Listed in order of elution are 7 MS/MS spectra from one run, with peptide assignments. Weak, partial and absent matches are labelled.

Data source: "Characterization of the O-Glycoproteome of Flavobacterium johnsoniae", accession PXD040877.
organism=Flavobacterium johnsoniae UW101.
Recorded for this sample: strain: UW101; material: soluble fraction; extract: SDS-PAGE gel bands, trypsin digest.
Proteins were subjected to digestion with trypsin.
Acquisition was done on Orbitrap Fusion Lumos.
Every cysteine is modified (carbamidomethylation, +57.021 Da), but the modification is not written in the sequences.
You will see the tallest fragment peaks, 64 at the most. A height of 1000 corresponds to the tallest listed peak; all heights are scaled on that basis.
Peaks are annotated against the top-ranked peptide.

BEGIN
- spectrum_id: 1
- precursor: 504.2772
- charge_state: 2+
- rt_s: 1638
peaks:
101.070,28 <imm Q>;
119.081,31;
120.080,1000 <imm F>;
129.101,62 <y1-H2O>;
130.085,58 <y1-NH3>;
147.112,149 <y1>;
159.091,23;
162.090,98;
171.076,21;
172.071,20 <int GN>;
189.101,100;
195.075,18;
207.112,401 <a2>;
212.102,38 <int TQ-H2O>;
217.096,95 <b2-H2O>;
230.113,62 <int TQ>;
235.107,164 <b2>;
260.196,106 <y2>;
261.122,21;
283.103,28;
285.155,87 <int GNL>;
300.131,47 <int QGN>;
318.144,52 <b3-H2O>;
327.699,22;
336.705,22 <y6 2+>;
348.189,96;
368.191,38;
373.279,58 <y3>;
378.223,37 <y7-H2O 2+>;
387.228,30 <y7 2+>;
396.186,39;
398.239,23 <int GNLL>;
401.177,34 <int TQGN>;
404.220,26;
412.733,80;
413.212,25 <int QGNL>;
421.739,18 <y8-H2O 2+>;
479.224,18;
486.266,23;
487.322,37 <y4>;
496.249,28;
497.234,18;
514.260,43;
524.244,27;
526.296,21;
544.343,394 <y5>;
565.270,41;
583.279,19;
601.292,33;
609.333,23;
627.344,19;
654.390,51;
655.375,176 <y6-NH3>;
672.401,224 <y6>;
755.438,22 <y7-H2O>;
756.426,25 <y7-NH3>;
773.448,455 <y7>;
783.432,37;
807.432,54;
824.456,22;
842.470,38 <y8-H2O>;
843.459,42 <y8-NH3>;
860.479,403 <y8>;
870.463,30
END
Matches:
- FSTQGNLLK, 99%
Monoisotopic mass: 1006.5447 Da; Error: -4.9 ppm; Share of listed intensity explained: 79%; Bond coverage: 8 of 8; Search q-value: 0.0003

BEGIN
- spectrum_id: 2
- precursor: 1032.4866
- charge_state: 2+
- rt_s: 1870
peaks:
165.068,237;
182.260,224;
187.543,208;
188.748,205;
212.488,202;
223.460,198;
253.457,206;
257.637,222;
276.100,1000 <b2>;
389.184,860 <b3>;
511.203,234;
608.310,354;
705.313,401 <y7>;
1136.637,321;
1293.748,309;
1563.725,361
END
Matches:
- M[Oxidation]QLLSSAAFSLGHGGNDSQK, 60%

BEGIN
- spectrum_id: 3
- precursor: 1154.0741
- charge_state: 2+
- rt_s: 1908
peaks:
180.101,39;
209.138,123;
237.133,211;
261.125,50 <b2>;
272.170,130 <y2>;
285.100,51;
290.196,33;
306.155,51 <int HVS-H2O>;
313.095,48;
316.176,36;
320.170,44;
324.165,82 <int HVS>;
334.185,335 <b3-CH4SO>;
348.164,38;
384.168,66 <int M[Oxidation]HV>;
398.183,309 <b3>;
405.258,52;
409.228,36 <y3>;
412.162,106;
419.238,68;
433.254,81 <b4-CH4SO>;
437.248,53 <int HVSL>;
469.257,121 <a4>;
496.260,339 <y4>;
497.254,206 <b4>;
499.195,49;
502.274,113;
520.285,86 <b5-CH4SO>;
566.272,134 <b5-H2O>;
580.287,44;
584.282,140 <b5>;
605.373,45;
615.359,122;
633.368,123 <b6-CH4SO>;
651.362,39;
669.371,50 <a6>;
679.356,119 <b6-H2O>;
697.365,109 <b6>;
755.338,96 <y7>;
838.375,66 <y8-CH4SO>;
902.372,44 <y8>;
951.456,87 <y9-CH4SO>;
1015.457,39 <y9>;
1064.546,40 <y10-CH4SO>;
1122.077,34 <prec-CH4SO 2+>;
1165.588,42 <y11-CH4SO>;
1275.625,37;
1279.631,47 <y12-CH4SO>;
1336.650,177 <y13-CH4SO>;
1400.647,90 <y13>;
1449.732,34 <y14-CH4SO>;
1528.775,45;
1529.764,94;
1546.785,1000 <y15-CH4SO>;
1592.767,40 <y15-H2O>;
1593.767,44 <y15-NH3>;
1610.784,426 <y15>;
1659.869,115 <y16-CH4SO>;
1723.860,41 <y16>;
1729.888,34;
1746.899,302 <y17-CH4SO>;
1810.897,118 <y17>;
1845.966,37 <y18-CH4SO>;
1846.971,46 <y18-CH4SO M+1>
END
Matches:
- IM[Oxidation]HVSLPIGNTILM[Oxidation]GSDSHPR, 99%
Monoisotopic mass: 2306.1511 Da; Error: -7.6 ppm; Share of listed intensity explained: 79%; Bond coverage: 12 of 20; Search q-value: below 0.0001

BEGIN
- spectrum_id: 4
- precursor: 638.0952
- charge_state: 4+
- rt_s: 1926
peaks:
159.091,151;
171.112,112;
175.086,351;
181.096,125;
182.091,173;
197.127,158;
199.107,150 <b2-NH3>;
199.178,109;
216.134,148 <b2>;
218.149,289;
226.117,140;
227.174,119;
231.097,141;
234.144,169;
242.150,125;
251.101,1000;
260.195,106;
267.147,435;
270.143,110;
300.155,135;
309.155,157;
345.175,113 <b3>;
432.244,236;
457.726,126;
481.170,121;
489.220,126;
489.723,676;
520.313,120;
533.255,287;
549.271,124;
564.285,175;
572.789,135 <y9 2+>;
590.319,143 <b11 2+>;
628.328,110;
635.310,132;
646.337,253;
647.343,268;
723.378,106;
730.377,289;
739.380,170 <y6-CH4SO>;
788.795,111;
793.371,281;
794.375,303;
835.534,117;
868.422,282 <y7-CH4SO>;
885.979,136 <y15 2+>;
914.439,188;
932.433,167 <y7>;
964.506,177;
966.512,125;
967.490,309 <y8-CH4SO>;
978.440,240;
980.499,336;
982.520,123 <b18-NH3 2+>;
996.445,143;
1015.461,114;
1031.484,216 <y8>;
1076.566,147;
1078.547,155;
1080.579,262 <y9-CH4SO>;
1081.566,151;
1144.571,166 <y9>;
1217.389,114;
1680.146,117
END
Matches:
- SKEIAHLGLTELILVESM[Oxidation]HERK, 90%
Monoisotopic mass: 2548.3683 Da; Error: -6.5 ppm; Share of listed intensity explained: 20%; Bond coverage: 7 of 21; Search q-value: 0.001

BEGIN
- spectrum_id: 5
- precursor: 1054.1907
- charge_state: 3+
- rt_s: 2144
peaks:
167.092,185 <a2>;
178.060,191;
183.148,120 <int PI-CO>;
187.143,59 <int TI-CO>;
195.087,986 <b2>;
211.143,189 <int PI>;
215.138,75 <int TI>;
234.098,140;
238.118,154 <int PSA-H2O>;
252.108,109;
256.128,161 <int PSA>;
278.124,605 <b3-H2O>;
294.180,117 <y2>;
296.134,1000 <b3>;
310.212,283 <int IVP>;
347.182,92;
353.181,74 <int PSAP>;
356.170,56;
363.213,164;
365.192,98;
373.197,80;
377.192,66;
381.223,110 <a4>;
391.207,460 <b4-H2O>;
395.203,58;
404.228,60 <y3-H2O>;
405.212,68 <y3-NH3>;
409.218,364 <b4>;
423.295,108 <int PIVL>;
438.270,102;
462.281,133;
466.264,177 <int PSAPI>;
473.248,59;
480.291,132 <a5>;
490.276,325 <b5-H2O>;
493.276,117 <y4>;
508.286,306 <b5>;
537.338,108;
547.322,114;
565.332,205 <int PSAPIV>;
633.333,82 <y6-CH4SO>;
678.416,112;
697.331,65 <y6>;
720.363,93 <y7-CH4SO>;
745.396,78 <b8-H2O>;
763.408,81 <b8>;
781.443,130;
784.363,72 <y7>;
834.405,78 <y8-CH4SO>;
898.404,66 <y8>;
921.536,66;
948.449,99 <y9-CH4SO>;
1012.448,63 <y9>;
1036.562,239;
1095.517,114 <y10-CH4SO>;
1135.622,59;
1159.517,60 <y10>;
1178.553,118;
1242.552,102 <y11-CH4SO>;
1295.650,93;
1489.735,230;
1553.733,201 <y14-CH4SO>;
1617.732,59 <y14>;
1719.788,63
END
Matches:
- GHTIVPSAPIVLKDDPTLM[Oxidation]FNNSGM[Oxidation]AQFK, 90%
Monoisotopic mass: 3159.5733 Da; Error: -7.3 ppm; Share of listed intensity explained: 74%; Bond coverage: 13 of 28; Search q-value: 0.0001

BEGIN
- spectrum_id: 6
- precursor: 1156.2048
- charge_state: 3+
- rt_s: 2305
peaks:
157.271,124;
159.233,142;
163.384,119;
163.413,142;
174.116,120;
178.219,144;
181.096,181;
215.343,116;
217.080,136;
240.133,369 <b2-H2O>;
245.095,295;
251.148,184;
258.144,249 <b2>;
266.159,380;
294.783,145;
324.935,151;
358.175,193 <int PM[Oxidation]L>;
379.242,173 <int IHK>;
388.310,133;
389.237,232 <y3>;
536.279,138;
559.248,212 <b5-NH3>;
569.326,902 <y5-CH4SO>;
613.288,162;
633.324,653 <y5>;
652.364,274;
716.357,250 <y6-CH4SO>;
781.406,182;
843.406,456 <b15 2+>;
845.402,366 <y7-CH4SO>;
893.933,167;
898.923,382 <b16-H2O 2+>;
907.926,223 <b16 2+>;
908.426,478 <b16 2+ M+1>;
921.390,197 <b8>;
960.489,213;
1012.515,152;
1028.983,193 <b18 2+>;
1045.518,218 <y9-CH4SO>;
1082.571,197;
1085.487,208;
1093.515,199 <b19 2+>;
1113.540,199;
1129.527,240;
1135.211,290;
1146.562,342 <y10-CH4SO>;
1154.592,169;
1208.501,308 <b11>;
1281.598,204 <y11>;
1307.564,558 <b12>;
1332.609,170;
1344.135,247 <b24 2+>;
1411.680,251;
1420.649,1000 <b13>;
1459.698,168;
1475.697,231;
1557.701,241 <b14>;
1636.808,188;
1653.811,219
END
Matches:
- KEGFNSEEASEVIHKEIEEATSLEM[Oxidation]PM[Oxidation]LEK, 90%
Monoisotopic mass: 3465.6167 Da; Error: -7.0 ppm; Share of listed intensity explained: 58%; Bond coverage: 13 of 29; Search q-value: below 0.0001

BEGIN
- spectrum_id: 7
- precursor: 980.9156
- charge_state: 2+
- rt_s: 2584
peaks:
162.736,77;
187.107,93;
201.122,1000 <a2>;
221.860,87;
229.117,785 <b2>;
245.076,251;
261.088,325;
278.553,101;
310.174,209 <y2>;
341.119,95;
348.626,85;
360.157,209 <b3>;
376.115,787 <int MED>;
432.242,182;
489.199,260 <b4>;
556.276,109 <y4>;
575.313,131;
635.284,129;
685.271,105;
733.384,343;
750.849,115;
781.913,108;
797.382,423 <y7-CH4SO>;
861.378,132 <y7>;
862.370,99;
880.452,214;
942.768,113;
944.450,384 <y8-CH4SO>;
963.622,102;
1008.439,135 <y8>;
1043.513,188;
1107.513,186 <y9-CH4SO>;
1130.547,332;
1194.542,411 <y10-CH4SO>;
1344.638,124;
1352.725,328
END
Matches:
- DLMEDVSYFGTM[Oxidation]M[Oxidation]VYK, 90%
Monoisotopic mass: 1959.8304 Da; Error: -7.0 ppm; Share of listed intensity explained: 57%; Bond coverage: 7 of 15; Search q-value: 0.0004